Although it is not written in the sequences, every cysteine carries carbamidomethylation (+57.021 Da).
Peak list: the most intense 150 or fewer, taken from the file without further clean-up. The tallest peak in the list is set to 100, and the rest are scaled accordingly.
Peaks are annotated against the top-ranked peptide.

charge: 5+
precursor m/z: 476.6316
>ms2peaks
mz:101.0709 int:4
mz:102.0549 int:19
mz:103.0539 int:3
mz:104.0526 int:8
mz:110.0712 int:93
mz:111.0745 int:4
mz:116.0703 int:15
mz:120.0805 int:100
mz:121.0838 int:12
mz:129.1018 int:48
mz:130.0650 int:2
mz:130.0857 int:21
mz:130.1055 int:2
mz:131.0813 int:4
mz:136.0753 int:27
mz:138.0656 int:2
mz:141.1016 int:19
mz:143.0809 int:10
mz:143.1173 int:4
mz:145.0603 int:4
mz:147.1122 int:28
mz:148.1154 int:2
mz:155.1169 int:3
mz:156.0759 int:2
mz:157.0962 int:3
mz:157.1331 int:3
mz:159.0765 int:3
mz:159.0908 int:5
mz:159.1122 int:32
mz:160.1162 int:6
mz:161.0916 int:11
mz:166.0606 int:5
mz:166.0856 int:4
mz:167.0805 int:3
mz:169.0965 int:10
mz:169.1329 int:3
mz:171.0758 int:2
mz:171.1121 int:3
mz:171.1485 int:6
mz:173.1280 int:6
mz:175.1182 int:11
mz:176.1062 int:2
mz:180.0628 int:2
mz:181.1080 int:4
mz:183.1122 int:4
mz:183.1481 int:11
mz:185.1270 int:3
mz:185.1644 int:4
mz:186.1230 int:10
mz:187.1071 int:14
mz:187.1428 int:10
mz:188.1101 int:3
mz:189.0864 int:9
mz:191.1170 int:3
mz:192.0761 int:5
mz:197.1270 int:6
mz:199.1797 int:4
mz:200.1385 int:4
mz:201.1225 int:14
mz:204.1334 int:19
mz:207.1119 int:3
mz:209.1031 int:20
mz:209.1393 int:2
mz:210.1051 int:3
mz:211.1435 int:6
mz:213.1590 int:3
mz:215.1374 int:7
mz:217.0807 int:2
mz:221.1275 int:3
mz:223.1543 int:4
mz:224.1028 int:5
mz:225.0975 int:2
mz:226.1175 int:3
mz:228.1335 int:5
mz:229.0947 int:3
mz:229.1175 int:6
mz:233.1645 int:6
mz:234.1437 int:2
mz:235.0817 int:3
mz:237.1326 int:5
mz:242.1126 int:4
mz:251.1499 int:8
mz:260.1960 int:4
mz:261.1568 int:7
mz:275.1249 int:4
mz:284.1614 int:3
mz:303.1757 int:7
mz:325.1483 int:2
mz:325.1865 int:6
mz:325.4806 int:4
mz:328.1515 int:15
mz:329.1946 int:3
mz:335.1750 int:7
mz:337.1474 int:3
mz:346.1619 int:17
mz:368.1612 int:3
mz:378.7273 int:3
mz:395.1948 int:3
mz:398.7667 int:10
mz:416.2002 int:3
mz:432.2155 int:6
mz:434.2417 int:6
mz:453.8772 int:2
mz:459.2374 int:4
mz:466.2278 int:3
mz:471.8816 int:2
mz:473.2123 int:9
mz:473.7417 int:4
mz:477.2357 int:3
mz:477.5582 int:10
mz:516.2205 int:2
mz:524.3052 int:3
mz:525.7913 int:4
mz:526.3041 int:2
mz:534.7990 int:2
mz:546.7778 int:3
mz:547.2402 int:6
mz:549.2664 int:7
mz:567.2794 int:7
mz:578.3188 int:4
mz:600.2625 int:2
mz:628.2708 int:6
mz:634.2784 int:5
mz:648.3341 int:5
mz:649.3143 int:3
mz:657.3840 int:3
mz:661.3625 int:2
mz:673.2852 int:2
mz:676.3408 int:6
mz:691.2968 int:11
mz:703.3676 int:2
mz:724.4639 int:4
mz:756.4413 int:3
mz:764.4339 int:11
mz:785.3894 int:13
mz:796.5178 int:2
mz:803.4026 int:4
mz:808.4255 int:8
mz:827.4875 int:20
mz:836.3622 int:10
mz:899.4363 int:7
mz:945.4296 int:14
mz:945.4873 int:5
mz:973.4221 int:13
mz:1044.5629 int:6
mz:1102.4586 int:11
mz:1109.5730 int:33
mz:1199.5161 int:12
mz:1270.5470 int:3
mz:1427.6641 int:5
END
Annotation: immonium F 120.0805, immonium H 110.0712, y1-H2O 129.1018, y10 1109.5730, y1 147.1122, y1-NH3 130.0857, b2 209.1031, internal PA-CO 141.1016, y2 204.1334, immonium E 102.0549, b3 346.1619, b3-H2O 328.1515, y2-NH3 187.1071, a8 945.4296, b8 973.4221, y7 785.3894, immonium F M+1 121.0838, b10 1199.5161, internal PL-CO 183.1481, b9 1102.4586, y2-H2O 186.1230, internal PA 169.0965, b7 836.3622, internal HL 251.1499, immonium M 104.0526, internal LF 261.1568, y8 899.4363, y5 549.2664, y3 335.1750, internal PL 211.1435, y4 434.2417, internal PLN 325.1865, internal LF-CO 233.1645, internal PLNHVD 676.3408, internal LN 228.1335, y6 648.3341, internal HV 237.1326, immonium H M+1 111.0745, b4 459.2374, a2 181.1080, internal HL-CO 223.1543, internal HH 275.1249, internal LN-CO 200.1385, b9³⁺ 368.1612, y2-NH3 M+1 188.1101, y10-NH3²⁺ 546.7778, b11 1270.5470, b2 M+1 210.1051, internal HV-CO 209.1393, y1 M+1 148.1154, b10²⁺ 600.2625, b8³⁺ 325.1483, y1-H2O M+1 130.1055
Match: AHHLFDDHEPAPLNHVDVMGK
Confidence: 99%
Mods: none
Calculated monoisotopic mass: 2378.1226 Da
Error: -0.4 ppm
Cleavages seen: 16 of 20
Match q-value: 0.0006
Measured neutral mass: 2378.122 Da
Residues the ladder does not order: A1-H2, F5-D7, P12-L13

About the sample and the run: Proteolysis: trypsin. MS instrument: Q Exactive. Processing: isotope clusters collapsed and converted to charge 1; other peaks left as measured.